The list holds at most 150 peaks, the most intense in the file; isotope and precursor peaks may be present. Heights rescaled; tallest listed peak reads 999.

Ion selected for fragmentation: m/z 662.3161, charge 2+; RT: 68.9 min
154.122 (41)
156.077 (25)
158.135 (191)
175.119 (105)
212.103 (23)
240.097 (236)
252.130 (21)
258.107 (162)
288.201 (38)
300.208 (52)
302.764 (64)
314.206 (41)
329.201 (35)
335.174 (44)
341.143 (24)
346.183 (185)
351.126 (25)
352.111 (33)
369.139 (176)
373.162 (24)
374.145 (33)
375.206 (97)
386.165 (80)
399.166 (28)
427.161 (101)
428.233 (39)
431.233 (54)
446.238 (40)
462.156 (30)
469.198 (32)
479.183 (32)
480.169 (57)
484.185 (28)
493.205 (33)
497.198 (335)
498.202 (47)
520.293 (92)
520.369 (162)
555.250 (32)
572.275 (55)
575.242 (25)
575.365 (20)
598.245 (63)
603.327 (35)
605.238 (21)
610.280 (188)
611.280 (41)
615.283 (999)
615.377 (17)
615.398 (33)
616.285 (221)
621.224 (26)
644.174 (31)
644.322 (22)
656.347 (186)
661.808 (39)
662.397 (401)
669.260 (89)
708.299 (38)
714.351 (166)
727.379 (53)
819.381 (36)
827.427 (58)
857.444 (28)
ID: (-17.03)-QQEQLVPGDNGR (0.99)
Molecular formula: C54H86N18O21
Calculated mass: 1322.6215 Da
Precursor mass error: -2.9 ppm
Explained intensity: 54%
Backbone bonds with an ion: 7 of 11
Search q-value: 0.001
Source protein: NADH:ubiquinone reductase (non-electrogenic) (CHLRE_05g232200v5, A0A2K3DS00)
Position in protein: 131-142
Organism: Chlamydomonas reinhardtii
Precursor neutral mass: 1322.618 Da
Residues the ladder does not order: Q1-Q2, P7-D9, N10-G11
Marked peaks: 175.119 is y1 +R; 346.183 is y3 +NG; 615.283 is y6 +PGD; 714.351 is y7 +V; 240.097 is b2 +(-17.03)-QQ; 369.139 is b3 +E; 497.198 is b4 +Q; 610.280 is b5 +L; 351.126 is b3-H2O; 352.111 is b3-NH3; 479.183 is b4-H2O; 480.169 is b4-NH3; 212.103 is a2; 341.143 is a3; 258.107 is int QE; 386.165 is int QEQ; 498.202 is b4 iso1; 611.280 is b5 iso1; 616.285 is y6 iso1

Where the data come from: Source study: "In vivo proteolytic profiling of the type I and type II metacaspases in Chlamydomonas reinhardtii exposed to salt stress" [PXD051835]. The sample analysed here came from Chlamydomonas reinhardtii. Sample details: material: cells; extract: N-terminal peptides enriched by strong cation exchange; mix: wild type (light label) and metacaspase mutant (heavy label). Proteins were cut into peptides with trypsin. The measurements used Q Exactive HF as the mass spectrometer and HCD for fragmentation.